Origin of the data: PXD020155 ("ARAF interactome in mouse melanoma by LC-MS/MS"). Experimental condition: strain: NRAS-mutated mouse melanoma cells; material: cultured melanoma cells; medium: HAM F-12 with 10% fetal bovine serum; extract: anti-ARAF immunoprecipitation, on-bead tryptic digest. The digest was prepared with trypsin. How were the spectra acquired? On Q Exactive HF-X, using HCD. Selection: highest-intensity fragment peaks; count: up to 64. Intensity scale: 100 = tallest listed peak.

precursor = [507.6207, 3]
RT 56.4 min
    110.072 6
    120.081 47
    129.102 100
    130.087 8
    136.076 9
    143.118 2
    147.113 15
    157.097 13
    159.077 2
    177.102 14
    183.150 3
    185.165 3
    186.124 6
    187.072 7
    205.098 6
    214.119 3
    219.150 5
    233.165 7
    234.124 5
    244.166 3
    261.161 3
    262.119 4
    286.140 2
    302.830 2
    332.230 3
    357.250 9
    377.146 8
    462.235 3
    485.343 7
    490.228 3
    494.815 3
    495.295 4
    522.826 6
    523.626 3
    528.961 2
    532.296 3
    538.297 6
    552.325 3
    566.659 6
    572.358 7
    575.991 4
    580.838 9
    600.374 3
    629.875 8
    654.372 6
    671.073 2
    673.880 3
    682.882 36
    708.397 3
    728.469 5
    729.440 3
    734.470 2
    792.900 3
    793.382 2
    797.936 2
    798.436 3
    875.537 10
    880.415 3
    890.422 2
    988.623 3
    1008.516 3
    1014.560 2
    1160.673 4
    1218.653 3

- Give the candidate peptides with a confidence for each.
  GVGFGDIFKDKPIK
Conf.: high

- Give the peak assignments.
  y1+ 147.11, y3+ 357.25, y4+ 485.34, y5+ 600.37, y6+ 728.47, y7+ 875.54, y8+ 988.62, y8++ 494.82, y9++ 552.33, y10+ 1160.67, y10++ 580.84, y11++ 654.37, y12++ 682.88, b2+ 157.10, b3+ 214.12, b8+ 793.38, y1-NH3+ 130.09, y12-H2O++ 673.88, a2+ 129.10, a3+ 186.12, internal GF-CO 177.10, internal GF 205.10, internal IF-CO 233.17, internal IF 261.16, internal GFG 262.12, internal GDI 286.14, internal GFGD 377.15, imm F 120.08

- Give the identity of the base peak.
  The ion observed at m/z 129.102 is a2+. It represents the first 2 residues (GV), charge 1+, minus CO.

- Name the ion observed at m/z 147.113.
  m/z 147.113 is labelled y1+, which refers to the last residue (K), charge 1+.

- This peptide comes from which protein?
  SH3 domain-containing kinase-binding protein 1 (Sh3kbp1, Q8R550), residues 256 to 269.